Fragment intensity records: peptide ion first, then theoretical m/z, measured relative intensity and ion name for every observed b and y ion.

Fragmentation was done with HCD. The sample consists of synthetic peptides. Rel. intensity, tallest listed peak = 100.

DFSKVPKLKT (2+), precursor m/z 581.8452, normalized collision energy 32
| 120.066 | 29 | = y1
| 248.160 | 34 | = y2
| 263.103 | 23 | = b2
| 343.234 | 5 | = y6 2+
| 350.135 | 11 | = b3
| 361.245 | 13 | = y3
| 407.281 | 6 | = y7 2+
| 450.797 | 21 | = y8 2+
| 458.269 | 4 | = b8 2+
| 478.230 | 13 | = b4
| 489.340 | 6 | = y4
| 522.316 | 58 | = b9 2+
| 524.332 | 16 | = y9 2+
| 577.298 | 55 | = b5
| 586.392 | 100 | = y5
| 674.351 | 4 | = b6
| 685.461 | 34 | = y6
| 813.556 | 15 | = y7
| 900.588 | 29 | = y8
| 915.530 | 35 | = b8

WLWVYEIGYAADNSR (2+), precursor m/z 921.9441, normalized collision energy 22
| 262.151 | 4 | = y2
| 300.171 | 29 | = b2
| 376.194 | 5 | = y3
| 486.250 | 42 | = b3
| 491.221 | 15 | = y4
| 562.258 | 21 | = y5
| 585.318 | 33 | = b4
| 633.295 | 28 | = y6
| 748.382 | 15 | = b5
| 772.362 | 37 | = y13 2+
| 796.358 | 30 | = y7
| 853.380 | 100 | = y8
| 877.424 | 27 | = b6
| 966.464 | 38 | = y9
| 990.508 | 36 | = b7
| 1047.530 | 13 | = b8
| 1095.506 | 36 | = y10
| 1210.593 | 9 | = b9
| 1258.570 | 60 | = y11
| 1281.630 | 7 | = b10
| 1352.667 | 3 | = b11
| 1357.638 | 22 | = y12
| 1543.718 | 14 | = y13

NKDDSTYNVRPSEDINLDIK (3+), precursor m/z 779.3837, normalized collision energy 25
| 147.113 | 18 | = y1
| 243.145 | 18 | = b2
| 260.197 | 36 | = y2
| 358.172 | 9 | = b3
| 932.476 | 18 | = y16 2+
| 989.989 | 27 | = y17 2+
| 1038.977 | 45 | = b18 2+
| 1047.503 | 100 | = y18 2+

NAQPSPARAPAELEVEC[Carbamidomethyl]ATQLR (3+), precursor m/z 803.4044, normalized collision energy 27
| 175.119 | 3 | = y1
| 186.087 | 5 | = b2
| 288.203 | 3 | = y2
| 314.146 | 26 | = b3
| 416.262 | 3 | = y3
| 517.309 | 4 | = y4
| 588.346 | 5 | = y5
| 595.799 | 1 | = b12 2+
| 652.341 | 2 | = b13 2+
| 716.863 | 4 | = b14 2+
| 748.377 | 10 | = y6
| 766.397 | 2 | = b15 2+
| 877.420 | 13 | = y7
| 893.459 | 2 | = b9
| 955.991 | 5 | = y17 2+
| 976.488 | 7 | = y8
| 999.507 | 3 | = y18 2+
| 1048.034 | 100 | = y19 2+
| 1105.531 | 4 | = y9
| 1112.063 | 2 | = y20 2+
| 1190.591 | 1 | = b12
| 1218.615 | 3 | = y10

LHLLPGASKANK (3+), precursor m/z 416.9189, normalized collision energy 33
| 147.113 | 18 | = y1
| 230.648 | 2 | = y4 2+
| 251.150 | 100 | = b2
| 261.156 | 9 | = y2
| 274.164 | 9 | = y5 2+
| 309.682 | 4 | = y6 2+
| 332.193 | 23 | = y3
| 338.193 | 3 | = y7 2+
| 364.234 | 82 | = b3
| 386.719 | 94 | = y8 2+
| 443.261 | 10 | = y9 2+
| 460.288 | 9 | = y4
| 477.318 | 24 | = b4
| 547.320 | 21 | = y5
| 568.333 | 2 | = y11 2+
| 618.357 | 10 | = y6
| 631.393 | 9 | = b6
| 675.378 | 31 | = y7
| 702.430 | 2 | = b7
| 772.431 | 33 | = y8
| 885.515 | 2 | = y9